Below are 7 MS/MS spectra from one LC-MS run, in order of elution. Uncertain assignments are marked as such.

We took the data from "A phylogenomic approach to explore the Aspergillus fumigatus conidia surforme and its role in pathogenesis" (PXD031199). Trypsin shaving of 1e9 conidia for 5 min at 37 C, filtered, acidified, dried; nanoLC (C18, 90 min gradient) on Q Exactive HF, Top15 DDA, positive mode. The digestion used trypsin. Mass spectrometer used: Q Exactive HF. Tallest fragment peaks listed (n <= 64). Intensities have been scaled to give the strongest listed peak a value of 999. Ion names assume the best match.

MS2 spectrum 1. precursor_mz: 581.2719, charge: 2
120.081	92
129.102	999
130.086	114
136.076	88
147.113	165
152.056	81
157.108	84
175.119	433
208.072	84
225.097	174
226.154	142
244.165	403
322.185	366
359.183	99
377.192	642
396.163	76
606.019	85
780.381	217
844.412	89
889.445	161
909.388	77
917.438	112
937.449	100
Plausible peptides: unidentified

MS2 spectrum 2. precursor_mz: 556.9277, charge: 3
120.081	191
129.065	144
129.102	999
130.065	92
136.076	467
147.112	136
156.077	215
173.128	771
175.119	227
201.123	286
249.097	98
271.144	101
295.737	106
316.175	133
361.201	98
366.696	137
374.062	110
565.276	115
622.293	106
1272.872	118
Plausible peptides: no peptide assigned

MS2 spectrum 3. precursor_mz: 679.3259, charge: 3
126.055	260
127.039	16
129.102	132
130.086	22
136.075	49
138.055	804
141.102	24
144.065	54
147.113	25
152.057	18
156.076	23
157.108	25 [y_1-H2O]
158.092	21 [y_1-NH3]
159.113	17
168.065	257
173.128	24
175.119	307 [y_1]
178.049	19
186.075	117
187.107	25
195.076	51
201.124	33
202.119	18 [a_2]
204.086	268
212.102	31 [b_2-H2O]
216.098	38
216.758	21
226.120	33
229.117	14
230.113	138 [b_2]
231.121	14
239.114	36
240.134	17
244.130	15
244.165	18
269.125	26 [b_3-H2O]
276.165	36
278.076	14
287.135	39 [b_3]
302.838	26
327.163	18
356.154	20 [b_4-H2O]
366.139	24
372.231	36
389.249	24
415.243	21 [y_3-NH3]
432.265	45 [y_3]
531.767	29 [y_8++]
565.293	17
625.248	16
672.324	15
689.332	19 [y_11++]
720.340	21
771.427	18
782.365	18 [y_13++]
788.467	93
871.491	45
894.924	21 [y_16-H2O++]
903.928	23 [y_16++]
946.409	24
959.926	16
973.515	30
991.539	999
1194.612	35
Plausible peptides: {"TQGSVADLSDEERTDTRR": "90%"}
Share of listed intensity explained: 17%; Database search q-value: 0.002

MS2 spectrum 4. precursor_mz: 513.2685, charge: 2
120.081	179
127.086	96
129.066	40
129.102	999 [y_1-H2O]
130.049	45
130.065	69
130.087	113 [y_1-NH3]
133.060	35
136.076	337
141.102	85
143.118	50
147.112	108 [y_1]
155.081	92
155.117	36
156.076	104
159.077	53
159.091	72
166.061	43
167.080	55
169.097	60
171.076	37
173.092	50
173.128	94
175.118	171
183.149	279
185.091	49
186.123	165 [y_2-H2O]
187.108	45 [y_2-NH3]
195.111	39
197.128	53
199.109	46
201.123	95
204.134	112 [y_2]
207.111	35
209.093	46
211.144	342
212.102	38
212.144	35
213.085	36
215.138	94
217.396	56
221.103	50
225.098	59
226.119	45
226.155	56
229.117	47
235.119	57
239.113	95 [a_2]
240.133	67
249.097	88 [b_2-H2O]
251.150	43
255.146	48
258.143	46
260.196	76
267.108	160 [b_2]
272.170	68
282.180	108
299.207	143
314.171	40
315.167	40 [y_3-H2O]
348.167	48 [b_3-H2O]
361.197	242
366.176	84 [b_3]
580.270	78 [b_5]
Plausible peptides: {"HEVVDLEGK": "80%"}

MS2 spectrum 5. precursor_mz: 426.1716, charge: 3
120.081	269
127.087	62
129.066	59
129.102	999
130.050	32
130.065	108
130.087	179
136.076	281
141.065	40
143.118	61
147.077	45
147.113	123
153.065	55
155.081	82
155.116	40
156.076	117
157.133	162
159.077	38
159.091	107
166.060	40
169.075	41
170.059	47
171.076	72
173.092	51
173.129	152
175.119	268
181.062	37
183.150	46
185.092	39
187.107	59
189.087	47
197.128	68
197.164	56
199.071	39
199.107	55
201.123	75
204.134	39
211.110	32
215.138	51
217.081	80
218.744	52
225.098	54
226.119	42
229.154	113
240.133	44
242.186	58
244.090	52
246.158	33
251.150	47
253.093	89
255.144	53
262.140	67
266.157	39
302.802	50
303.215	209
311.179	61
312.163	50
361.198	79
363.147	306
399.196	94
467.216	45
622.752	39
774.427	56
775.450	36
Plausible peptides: unassigned

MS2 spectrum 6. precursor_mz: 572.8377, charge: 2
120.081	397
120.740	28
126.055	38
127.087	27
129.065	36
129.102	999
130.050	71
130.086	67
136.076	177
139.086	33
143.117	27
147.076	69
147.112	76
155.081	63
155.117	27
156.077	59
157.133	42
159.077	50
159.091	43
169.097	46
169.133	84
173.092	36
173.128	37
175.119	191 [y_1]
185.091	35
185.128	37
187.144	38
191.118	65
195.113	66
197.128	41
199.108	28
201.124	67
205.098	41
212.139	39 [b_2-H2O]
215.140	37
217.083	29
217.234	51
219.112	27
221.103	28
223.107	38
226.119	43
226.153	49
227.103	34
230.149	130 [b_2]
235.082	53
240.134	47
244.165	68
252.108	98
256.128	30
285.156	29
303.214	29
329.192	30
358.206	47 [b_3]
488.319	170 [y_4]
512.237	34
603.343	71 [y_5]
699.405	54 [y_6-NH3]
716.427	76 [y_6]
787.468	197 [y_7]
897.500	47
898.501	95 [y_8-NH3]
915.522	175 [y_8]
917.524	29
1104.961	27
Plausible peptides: {"TKQALDTLVR": "98%"}
Share of listed intensity explained: 25%; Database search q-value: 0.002

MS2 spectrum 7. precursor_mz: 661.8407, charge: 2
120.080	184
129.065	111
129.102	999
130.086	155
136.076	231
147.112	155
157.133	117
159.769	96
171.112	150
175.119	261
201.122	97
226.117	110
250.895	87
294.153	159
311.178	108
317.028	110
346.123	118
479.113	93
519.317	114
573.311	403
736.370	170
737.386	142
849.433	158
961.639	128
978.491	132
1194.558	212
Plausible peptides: no peptide assigned